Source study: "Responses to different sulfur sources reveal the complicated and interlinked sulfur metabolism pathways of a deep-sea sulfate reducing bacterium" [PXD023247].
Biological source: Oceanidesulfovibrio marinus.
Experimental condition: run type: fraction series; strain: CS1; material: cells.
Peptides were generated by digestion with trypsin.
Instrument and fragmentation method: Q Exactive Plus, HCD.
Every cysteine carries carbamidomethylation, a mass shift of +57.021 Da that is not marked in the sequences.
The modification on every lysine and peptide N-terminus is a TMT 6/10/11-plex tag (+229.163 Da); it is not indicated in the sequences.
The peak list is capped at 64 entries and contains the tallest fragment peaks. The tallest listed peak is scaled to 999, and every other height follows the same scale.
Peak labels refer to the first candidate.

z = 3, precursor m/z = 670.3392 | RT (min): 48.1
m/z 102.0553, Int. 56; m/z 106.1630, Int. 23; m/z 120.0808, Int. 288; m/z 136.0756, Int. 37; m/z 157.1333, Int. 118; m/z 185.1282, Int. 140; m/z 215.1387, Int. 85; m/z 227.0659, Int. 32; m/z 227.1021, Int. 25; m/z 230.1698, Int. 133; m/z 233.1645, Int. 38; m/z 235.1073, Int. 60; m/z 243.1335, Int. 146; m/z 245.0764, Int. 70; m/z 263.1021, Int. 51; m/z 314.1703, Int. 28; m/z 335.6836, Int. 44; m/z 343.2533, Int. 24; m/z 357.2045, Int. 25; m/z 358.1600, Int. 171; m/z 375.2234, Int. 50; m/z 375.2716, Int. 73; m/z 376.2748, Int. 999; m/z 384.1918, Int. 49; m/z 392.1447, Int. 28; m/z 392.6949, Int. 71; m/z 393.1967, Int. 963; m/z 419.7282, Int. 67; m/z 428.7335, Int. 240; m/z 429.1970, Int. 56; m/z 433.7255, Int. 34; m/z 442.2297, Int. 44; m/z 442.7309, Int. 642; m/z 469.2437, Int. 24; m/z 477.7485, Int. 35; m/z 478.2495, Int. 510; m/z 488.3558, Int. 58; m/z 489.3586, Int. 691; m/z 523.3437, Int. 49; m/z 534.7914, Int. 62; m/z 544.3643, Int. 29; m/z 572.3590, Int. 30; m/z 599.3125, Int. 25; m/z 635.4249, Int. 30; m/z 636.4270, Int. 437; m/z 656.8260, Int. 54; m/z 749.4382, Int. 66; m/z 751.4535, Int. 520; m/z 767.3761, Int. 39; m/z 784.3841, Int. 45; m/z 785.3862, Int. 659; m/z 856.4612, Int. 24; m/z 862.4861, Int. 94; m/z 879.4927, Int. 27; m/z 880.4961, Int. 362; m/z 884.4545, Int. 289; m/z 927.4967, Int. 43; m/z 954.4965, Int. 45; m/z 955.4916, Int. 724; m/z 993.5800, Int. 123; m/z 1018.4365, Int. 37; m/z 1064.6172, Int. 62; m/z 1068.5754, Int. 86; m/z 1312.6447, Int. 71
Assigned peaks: y1 at 376.2748 | b2 at 478.2495 | immonium F at 120.0808 | intact tag at 230.1698 | y4 at 749.4382 | immonium E at 102.0553 | y4(2+) at 375.2234 | y2 at 523.3437 | immonium Y at 136.0756 | b6 at 1018.4365
Match: TM[Oxidation]DYFDIEPEFK (prob. 0.90)
Modifications: oxidation on M2
Molecular formula: C87[13C]8H139N15[15N]2O28S
Calculated mass: 2007.9905 Da
Error: +2.6 ppm
Bond coverage: 5 of 11
Precursor neutral mass: 2007.996 Da
Order taken from the database: T1-M2, D3-D6, I7-E8, P9-E10